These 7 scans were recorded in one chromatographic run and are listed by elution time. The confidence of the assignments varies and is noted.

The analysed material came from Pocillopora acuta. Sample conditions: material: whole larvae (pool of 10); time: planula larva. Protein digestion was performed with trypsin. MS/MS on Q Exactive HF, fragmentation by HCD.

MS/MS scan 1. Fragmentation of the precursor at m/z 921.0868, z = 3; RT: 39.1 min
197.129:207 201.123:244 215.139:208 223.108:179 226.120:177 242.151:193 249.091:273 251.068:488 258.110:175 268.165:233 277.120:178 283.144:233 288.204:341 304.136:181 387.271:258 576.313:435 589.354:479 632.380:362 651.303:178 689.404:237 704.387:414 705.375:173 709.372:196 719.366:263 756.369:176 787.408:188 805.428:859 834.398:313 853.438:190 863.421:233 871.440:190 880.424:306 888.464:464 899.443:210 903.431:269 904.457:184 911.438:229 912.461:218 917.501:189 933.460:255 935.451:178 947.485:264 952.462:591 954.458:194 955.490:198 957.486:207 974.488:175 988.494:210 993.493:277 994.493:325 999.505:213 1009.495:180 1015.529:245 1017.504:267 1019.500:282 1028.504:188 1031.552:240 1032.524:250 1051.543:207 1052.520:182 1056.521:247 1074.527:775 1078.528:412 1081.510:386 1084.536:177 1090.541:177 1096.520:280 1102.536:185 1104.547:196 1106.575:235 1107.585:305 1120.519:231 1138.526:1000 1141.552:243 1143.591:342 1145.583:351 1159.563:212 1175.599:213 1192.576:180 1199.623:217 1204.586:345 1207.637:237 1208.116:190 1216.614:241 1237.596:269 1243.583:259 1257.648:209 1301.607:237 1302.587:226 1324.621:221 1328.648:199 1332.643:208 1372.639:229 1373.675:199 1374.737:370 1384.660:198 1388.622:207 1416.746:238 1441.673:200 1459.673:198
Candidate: STSDEALKTYFESYGEM[+15.9949]TDCVVIR at M+1 0.90
Peak identities:
m/z 258.110: b3-H2O
m/z 288.204: y2
m/z 387.271: y3
m/z 589.354: y5
m/z 651.303: y11++
m/z 704.387: y6
m/z 787.408: y7-H2O
m/z 805.428: y7
m/z 888.464: y8-CH4SO
m/z 933.460: b9
m/z 935.451: y8-NH3
m/z 952.462: y8
m/z 1017.504: y9-CH4SO
m/z 1074.527: y10-CH4SO
m/z 1078.528: b10-H2O
m/z 1081.510: y9
m/z 1096.520: b10
m/z 1120.519: y10-H2O
m/z 1138.526: y10
m/z 1237.596: y11-CH4SO
m/z 1243.583: b11
m/z 1301.607: y11
m/z 1324.621: y12-CH4SO
m/z 1372.639: b12
m/z 1388.622: y12
m/z 1441.673: b13-H2O
m/z 1459.673: b13

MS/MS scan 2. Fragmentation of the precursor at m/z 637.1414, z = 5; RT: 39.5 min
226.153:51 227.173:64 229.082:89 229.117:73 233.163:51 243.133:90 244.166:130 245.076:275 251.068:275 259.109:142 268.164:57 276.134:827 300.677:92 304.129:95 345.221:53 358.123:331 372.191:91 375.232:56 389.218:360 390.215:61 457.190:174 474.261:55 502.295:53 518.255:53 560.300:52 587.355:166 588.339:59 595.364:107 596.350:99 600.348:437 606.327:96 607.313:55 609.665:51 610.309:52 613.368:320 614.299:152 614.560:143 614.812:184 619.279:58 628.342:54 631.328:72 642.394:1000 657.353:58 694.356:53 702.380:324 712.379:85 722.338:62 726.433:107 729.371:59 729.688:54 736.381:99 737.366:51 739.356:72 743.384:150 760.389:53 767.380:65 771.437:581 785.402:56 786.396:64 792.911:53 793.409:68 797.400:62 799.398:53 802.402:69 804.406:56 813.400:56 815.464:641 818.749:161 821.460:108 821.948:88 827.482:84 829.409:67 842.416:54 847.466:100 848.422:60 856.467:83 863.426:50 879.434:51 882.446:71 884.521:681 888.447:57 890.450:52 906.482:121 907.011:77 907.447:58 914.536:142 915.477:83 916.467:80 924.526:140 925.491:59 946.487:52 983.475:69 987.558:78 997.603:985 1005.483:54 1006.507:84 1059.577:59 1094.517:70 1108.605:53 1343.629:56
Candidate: KLAVNSIPGIEEVNMIKDDGTVIHFTNPK at M+2 0.80; KLAVNSIPGIEEVN[Deamidated]MIKDDGTVIHFTNPK at M+1 0.10
Peak identities (best match):
m/z 226.153: y2-H2O
m/z 244.166: y2
m/z 372.191: y6++
m/z 595.364: b6-H2O
m/z 596.350: b6-NH3
m/z 606.327: y5
m/z 613.368: b6
m/z 614.812: y11++
m/z 729.688: y19+++
m/z 736.381: y13++
m/z 743.384: y6
m/z 767.380: y20+++
m/z 786.396: y21+++
m/z 792.911: y14++
m/z 793.409: y14++ M+1
m/z 818.749: y22+++
m/z 856.467: y7
m/z 915.477: y16++

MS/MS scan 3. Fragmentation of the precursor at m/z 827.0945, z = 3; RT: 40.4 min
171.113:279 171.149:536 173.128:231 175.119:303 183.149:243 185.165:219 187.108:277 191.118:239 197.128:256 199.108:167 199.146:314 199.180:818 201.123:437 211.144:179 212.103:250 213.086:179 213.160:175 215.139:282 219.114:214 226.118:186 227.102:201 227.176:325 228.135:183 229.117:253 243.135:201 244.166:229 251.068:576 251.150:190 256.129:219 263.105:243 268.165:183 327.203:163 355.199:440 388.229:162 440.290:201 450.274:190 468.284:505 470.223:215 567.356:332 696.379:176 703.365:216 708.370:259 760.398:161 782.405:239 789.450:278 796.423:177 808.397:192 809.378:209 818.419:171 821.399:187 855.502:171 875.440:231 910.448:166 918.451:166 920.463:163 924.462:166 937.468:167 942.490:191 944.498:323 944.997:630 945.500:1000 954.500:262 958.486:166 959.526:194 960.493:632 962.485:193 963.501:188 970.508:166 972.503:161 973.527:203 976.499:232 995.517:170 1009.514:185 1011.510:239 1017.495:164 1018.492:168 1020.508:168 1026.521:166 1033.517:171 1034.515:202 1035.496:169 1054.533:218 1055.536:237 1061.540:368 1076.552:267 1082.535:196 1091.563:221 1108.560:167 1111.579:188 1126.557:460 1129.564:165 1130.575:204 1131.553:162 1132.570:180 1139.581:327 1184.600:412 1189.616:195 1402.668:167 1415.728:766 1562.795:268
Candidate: IITEACVSVFPEKTPFNVDNVR at M+1 0.90
Peak identities:
m/z 175.119: y1
m/z 199.180: a2
m/z 227.176: b2
m/z 388.229: y3
m/z 708.370: y12++
m/z 942.490: y8-H2O
m/z 960.493: y8
m/z 1011.510: y18++
m/z 1061.540: y9
m/z 1126.557: y20++
m/z 1415.728: y12
m/z 1562.795: y13

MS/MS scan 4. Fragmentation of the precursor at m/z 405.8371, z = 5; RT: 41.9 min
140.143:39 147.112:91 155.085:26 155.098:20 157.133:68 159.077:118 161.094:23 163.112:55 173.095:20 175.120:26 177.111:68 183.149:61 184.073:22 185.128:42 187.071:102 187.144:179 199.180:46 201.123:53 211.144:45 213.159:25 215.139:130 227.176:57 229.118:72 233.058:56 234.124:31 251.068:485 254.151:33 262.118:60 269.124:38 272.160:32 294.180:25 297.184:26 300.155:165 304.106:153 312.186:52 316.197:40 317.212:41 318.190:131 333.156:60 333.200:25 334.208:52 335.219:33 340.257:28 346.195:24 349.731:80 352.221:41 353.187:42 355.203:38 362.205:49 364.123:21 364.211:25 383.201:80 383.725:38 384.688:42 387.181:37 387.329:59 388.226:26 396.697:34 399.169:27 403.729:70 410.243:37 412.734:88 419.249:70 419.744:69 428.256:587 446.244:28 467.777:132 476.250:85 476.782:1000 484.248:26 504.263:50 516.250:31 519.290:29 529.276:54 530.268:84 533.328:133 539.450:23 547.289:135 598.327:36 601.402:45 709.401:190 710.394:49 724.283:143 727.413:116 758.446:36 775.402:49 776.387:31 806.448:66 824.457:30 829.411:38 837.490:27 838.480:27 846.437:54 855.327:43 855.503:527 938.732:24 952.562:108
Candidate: TLFNALDAILPPERPTKK at M+1 0.99
Modified residues: none
Calculated monoisotopic mass: 2023.1466 Da
Explained intensity: 63%
Residues whose order the peaks leave open: T1-L2, L6-D7, E13-K17
Peak identities:
m/z 147.112: y1
m/z 157.133: internal-AL-CO
m/z 159.077: internal-DA-CO
m/z 183.149: internal-LP-CO
m/z 185.128: internal-AL
m/z 187.071: internal-DA
m/z 187.144: a2
m/z 199.180: internal-IL-CO
m/z 201.123: internal-LD-CO
m/z 211.144: internal-LP
m/z 215.139: b2
m/z 227.176: internal-IL
m/z 229.118: internal-LD
m/z 234.124: internal-FN-CO
m/z 262.118: internal-FN
m/z 300.155: internal-ALD
m/z 318.190: y8+++
m/z 333.156: internal-FNA
m/z 334.208: a3
m/z 362.205: b3
m/z 383.201: internal-PER
m/z 419.249: y7-H2O++
m/z 419.744: y7-NH3++
m/z 428.256: y7++
m/z 467.777: y8-H2O++
m/z 476.250: b4
m/z 476.782: y8++
m/z 484.248: internal-ERPT
m/z 519.290: a5
m/z 529.276: b5-H2O
m/z 533.328: y9++
m/z 547.289: b5
m/z 709.401: internal-PERPTK
m/z 758.446: y6
m/z 775.402: b7
m/z 829.411: b8-NH3
m/z 837.490: y7-H2O
m/z 838.480: y7-NH3
m/z 846.437: b8
m/z 855.503: y7
m/z 952.562: y8

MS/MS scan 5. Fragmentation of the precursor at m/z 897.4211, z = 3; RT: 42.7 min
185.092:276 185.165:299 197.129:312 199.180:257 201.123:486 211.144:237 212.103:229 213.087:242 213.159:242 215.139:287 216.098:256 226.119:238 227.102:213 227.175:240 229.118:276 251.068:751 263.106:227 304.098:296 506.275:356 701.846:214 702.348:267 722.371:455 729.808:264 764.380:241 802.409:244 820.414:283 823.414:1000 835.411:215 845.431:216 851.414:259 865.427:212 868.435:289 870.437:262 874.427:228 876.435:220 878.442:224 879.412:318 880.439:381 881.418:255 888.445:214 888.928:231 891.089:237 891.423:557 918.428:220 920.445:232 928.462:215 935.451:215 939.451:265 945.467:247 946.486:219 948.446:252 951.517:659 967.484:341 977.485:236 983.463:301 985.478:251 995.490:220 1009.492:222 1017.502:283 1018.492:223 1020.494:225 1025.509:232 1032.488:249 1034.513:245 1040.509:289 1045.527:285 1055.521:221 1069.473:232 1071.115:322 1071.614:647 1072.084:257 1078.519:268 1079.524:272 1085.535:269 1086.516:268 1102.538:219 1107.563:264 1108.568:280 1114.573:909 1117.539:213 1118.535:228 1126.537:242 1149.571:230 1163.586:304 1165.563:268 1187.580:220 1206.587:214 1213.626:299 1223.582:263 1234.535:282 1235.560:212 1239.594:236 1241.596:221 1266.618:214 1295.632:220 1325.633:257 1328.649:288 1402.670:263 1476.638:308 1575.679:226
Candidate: QNPDRGISDCFQDVYKTCIPSFR at M+1 0.90
Peak identities:
m/z 506.275: y4
m/z 722.371: y6
m/z 729.808: b13-H2O++
m/z 764.380: b7-NH3
m/z 802.409: y13++
m/z 823.414: y7
m/z 851.414: b8-NH3
m/z 868.435: b8
m/z 891.089: p-H2O+++
m/z 891.423: p-NH3+++
m/z 951.517: y8
m/z 983.463: b9
m/z 1114.573: y9
m/z 1213.626: y10
m/z 1328.649: y11
m/z 1476.638: b13
m/z 1575.679: b14

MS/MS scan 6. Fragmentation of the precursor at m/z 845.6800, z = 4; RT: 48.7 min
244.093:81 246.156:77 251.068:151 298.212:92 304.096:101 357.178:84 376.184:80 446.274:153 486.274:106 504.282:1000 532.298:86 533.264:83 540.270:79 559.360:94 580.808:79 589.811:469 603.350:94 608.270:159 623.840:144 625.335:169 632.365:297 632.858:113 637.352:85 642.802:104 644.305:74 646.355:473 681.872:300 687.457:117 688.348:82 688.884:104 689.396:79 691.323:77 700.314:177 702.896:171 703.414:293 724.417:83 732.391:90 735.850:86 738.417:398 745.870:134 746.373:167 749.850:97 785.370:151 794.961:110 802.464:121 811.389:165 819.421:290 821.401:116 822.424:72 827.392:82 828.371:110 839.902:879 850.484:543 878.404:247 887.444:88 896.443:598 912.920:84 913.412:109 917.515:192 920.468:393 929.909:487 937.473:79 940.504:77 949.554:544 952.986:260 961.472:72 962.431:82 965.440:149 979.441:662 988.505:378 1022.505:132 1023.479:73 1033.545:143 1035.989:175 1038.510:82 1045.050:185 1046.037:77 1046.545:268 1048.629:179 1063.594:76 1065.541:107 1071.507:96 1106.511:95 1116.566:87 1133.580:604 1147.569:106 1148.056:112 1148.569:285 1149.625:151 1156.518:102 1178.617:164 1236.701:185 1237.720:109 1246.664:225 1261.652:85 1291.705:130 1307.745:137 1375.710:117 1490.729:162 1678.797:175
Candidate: AENFRKFEFDDVAADCVLASTVVFAKPPYK at M+2 0.90
Peak identities:
m/z 357.178: internal-DVAA
m/z 446.274: internal-VFAK
m/z 486.274: y4-H2O
m/z 504.282: y4
m/z 642.802: b10++
m/z 691.323: b11-H2O++
m/z 700.314: b11++
m/z 703.414: y6
m/z 749.850: b12++
m/z 785.370: b13++
m/z 850.484: y7
m/z 878.404: b15++
m/z 929.909: b16++
m/z 940.504: y18++
m/z 949.554: y8
m/z 979.441: b17++
m/z 1022.505: b8
m/z 1035.989: b18++
m/z 1048.629: y9
m/z 1071.507: b19++
m/z 1106.511: b20-NH3++
m/z 1236.701: y11
m/z 1307.745: y12

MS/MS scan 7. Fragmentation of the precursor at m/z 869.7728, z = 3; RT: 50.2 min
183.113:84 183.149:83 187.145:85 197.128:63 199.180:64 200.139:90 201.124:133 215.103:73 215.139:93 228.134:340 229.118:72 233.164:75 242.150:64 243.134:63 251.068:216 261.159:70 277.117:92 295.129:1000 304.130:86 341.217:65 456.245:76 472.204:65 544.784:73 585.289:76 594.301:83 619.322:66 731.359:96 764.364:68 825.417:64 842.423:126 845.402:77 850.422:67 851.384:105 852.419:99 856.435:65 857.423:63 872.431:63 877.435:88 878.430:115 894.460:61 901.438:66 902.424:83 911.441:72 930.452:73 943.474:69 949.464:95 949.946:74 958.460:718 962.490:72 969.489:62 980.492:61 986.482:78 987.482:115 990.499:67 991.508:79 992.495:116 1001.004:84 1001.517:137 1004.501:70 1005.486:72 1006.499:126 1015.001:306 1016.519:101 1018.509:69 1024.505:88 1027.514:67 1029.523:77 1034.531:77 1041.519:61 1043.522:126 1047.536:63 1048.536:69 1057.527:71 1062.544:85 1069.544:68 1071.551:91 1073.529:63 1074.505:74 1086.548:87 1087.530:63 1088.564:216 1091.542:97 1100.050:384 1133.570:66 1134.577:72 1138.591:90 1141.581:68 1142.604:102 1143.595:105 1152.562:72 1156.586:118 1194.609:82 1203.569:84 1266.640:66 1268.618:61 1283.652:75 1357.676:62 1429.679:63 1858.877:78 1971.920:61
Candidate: INLDEKEYFIYRDTDILGIFE at M+1 0.99
Modified residues: none
Calculated monoisotopic mass: 2605.2952 Da
Explained intensity: 45%
Residues whose order the peaks leave open: I1-N2, K6-E7, I10-D13, T14-D15, F20-E21
Peak identities:
m/z 200.139: a2
m/z 201.124: internal-LD-CO
m/z 228.134: b2
m/z 229.118: internal-LD
m/z 233.164: internal-FI-CO
m/z 261.159: internal-FI
m/z 277.117: y2-H2O
m/z 295.129: y2
m/z 341.217: b3
m/z 456.245: b4
m/z 472.204: internal-NLDE
m/z 585.289: b5
m/z 842.423: b7
m/z 850.422: b13++
m/z 949.464: b15-H2O++
m/z 949.946: b15-NH3++
m/z 958.460: b15++
m/z 987.482: b8-H2O
m/z 1004.501: y9-H2O
m/z 1005.486: b8
m/z 1006.499: b16-NH3++
m/z 1015.001: b16++
m/z 1062.544: b17-H2O++
m/z 1071.551: b17++
m/z 1091.542: b18-NH3++
m/z 1100.050: b18++
m/z 1152.562: b9
m/z 1156.586: b19++